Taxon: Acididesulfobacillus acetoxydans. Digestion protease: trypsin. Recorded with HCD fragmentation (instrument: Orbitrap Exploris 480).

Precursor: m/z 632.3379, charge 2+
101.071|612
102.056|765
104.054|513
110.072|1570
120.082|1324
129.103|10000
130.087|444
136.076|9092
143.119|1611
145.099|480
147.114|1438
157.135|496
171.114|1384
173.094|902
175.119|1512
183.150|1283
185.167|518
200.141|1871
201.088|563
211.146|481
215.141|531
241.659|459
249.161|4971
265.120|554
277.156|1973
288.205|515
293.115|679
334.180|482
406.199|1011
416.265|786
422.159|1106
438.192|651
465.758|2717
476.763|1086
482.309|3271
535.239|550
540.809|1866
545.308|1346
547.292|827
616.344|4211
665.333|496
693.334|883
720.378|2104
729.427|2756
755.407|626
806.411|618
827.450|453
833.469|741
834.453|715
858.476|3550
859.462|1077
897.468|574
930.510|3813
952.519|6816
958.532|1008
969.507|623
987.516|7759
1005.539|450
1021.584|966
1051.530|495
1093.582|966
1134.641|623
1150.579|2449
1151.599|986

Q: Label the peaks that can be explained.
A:
- 175.119: y1 +R
- 288.205: y2 +L
- 416.265: y3 +Q
- 545.308: y4 +E
- 616.344: y5 +A
- 729.427: y6 +I
- 858.476: y7 +E
- 987.516: y8 +E
- 1150.579: y9 +Y
- 277.156: b2 +IY
- 406.199: b3 +E
- 535.239: b4 +E
- 969.507: y8-H2O
- 249.161: a2
- 422.159: int. YEE
- 101.071: imm(Q)
- 102.056: imm(E)
- 136.076: imm(Y)

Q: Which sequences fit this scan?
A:
  IYEEIAEQLR	high
Probably co-isolated: AVYPINAMGISK [z=2] - y1 147.114, b2 171.114, b3 334.180, y7 720.378, y9 930.510, y10 1093.582